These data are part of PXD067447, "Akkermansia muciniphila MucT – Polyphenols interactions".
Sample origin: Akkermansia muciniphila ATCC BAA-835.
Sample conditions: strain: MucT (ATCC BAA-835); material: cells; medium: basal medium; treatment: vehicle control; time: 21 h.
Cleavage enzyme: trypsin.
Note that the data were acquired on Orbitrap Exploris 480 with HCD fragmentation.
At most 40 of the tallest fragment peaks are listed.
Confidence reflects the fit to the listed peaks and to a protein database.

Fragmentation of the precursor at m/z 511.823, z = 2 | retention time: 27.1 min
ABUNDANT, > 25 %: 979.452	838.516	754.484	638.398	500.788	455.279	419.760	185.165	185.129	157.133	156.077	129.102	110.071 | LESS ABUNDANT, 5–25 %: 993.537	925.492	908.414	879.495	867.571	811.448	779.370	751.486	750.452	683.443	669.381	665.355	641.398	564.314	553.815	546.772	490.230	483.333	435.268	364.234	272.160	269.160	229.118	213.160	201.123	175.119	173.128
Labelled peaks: 156.077 -> y1 | 269.160 -> y2 | 638.398 -> y5 | 751.486 -> y6 | 838.516 -> y7 | 419.760 -> y7^2 | 455.279 -> y8^2 | 185.129 -> b2 | 272.160 -> b3 | 641.398 -> b6 | 754.484 -> b7 | 867.571 -> b8 | 364.234 -> y3-H2O | 157.133 -> a2 | 173.128 -> int SL-CO | 201.123 -> int SL | 110.071 -> Imm-H
ID: LASLKQLLH, probability 99%
Modified residues: none
Elemental formula: C47H83N13O12
Calculated monoisotopic mass: 1021.6284 Da
Matched intensity: 51%
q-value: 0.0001
Source protein: S-adenosylmethionine synthase (metK, B2UR09)
Neutral mass: 1021.631 Da